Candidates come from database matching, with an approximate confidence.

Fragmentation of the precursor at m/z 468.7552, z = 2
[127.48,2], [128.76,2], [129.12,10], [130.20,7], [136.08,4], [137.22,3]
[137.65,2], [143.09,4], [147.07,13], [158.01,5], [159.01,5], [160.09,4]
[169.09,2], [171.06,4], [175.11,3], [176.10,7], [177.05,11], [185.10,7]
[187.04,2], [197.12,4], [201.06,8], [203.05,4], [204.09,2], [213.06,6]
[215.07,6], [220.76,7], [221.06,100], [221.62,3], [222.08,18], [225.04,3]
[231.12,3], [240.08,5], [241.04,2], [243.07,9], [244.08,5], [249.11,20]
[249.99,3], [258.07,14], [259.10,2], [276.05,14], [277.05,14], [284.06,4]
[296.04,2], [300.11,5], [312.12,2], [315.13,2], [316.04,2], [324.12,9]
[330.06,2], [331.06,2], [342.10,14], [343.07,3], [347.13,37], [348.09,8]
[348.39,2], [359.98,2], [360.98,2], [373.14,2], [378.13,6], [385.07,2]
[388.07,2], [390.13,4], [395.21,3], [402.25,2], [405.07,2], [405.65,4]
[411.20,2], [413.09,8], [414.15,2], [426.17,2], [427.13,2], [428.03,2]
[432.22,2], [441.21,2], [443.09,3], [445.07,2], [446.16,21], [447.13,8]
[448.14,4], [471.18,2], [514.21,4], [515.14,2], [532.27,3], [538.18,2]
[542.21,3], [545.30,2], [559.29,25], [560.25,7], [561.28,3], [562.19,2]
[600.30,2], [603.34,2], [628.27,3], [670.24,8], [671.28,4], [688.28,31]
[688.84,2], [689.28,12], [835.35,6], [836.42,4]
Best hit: TFELVAEK (99%)
Modified residues: none
Monoisotopic mass: 935.4964 Da
Precursor mass error: -0.6 ppm
Explained intensity: 50%
Bonds covered: 7 of 7
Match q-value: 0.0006
Protein's organism: Trichodesmium erythraeum
Order not shown by the fragments: none
Peak assignments: 221.06 a2, 347.13 y3, 688.28 y6, 559.29 y5, 446.16 y4, 249.11 b2, 276.05 y2, 258.07 y2-H2O, 147.07 y1, 129.12 y1-H2O, 670.24 y6-H2O, 447.13 y4 M+1, 560.25 y5 M+1, 835.35 y7, 378.13 b3, 836.42 y7 M+1, 231.12 b2-H2O, 330.06 y3-NH3

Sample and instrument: Sample origin: Trichodesmium erythraeum IMS101. Sample details: strain: IMS101. Proteolysis was carried out with trypsin. The measurements were made on Orbitrap Fusion. Expect fragment mass errors of up to 0.5 m/z.